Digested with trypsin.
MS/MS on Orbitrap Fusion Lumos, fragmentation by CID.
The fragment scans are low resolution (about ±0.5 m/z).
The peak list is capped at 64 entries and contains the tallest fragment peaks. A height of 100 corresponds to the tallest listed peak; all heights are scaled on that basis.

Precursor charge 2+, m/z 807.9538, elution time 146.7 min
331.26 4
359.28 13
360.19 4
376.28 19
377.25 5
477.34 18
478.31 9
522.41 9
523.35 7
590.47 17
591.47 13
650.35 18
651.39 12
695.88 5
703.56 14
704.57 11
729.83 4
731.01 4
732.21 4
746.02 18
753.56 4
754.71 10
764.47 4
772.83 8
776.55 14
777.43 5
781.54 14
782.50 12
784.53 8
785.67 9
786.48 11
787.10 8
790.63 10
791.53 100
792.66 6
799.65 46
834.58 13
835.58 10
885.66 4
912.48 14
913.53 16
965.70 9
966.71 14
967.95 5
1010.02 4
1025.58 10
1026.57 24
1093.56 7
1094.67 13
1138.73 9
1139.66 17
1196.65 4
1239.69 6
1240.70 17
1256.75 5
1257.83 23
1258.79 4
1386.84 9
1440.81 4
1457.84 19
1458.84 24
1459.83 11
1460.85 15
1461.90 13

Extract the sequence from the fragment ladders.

Neutral mass 1613.893 Da (precursor m/z 807.9538, 2+).

y series read C-terminus first; origin at water plus a proton (19.018):
y1 376.28: +357.26 = K(+229.16)
y2 477.34: +101.06 = T
y3 590.47: +113.13 = L/I
y4 703.56: +113.09 = L/I
y5 834.58: +131.02 = M
y6 965.70: +131.12 = M
y7 1093.56: +127.86 = Q
y8 1256.75: +163.19 = Y
The whole peptide (MH+) lies 358.15 above the last y ion, matching E with the terminal +229.16

With a proton (1.007) as the starting point, the b ladder from the N-terminus reads:
b1 359.28: +358.27 = E with the terminal +229.16
b2 522.41: +163.13 = Y
b3 650.35: +127.94 = Q
b4 781.54: +131.19 = M
b5 912.48: +130.94 = M
b6 1025.58: +113.10 = L/I
b7 1138.73: +113.15 = L/I
From the last b ion to the whole peptide (MH+, less water): 458.16 = a gap that fits K(+229.16) + T (order open)

It matches (+229.16)-EYQMMLLTK(+229.16), which is 1613.893 Da by calculation. These steps cannot tell L from I.

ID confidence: 99%
Assigned peaks: 376.28 y1 | 650.35 b3 | 477.34 y2 | 590.47 y3 | 912.48 b5 | 703.56 y4 | 781.54 b4 | 834.58 y5 | 359.28 b1 | 1025.58 b6 | 522.41 b2 | 965.70 y6 | 1138.73 b7 | 1093.56 y7 | 1256.75 y8 | 377.25 y1 M+1 | 360.19 b1 M+1 | 764.47 b4-NH3 | 331.26 a1